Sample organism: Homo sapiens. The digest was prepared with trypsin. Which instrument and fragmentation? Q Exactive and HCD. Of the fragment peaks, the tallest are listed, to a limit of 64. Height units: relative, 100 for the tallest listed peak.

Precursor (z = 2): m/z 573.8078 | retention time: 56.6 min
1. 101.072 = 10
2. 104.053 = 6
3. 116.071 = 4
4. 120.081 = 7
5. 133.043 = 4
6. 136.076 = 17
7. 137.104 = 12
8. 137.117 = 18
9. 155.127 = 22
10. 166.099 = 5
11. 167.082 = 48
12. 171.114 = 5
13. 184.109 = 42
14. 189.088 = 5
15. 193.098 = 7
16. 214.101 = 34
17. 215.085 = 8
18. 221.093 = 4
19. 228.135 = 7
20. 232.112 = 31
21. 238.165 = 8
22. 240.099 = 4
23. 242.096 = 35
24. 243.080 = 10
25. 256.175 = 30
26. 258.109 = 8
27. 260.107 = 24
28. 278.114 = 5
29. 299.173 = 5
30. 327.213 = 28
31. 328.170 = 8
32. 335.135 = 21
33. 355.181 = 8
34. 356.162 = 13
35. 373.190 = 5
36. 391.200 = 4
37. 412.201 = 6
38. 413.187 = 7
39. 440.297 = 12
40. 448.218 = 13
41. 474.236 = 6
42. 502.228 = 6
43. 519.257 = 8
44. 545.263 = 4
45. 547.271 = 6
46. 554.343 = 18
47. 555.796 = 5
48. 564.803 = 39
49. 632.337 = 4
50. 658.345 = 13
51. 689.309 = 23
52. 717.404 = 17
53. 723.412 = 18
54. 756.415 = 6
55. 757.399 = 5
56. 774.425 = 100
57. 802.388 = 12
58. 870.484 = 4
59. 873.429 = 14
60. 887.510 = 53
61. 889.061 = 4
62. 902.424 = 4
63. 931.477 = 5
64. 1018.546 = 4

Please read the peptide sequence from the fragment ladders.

Neutral precursor mass: 1145.601 Da, from m/z 573.8078 at charge 2+.

Start at 19.018 (water plus a proton) and follow the y series from the C-terminus:
y1 155.127: +136.109 = K(+8.01)
y2 256.175: +101.048 = T
y3 327.213: +71.038 = A
y4 440.297: +113.084 = L/I
y5 554.343: +114.046 = N
y6 717.404: +163.061 = Y
y7 774.425: +57.021 = G
y8 887.510: +113.085 = L/I
y9 1018.546: +131.036 = M
MH+ minus the last y ion: 128.06 = Q

From the N-terminus, the b series, with one proton (1.007) as its origin:
b2 260.107: +259.100 = a mass that would fit C + R, or M + Q
b3 373.190: +113.083 = L/I

Result: QMIGYNLATK(+8), 1145.599 Da (calculated). The ladders do not distinguish L from I.

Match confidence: confident
Peaks accounted for:
mz,ion
774.425,y7
887.510,y8
564.803,prec-H2O++
242.096,b2-H2O
232.112,a2
256.175,y2
327.213,y3
260.107,b2
689.309,b6-H2O
155.127,y1
335.135,internal GYN
554.343,y5
137.117,y1-H2O
136.076,immonium Y
717.404,y6
873.429,b8-H2O
356.162,b3-NH3
448.218,internal IGYN
802.388,b7-H2O
440.297,y4
243.080,b2-NH3
101.072,a1
355.181,b3-H2O
238.165,y2-H2O
413.187,b4-NH3
228.135,internal NL
193.098,internal GY-CO
412.201,b4-H2O
756.415,y7-H2O
104.053,immonium M
373.190,b3
757.399,y7-NH3
171.114,internal IG
278.114,internal YN
299.173,internal NLA
1018.546,y9
391.200,internal YNL
221.093,internal GY
870.484,y8-NH3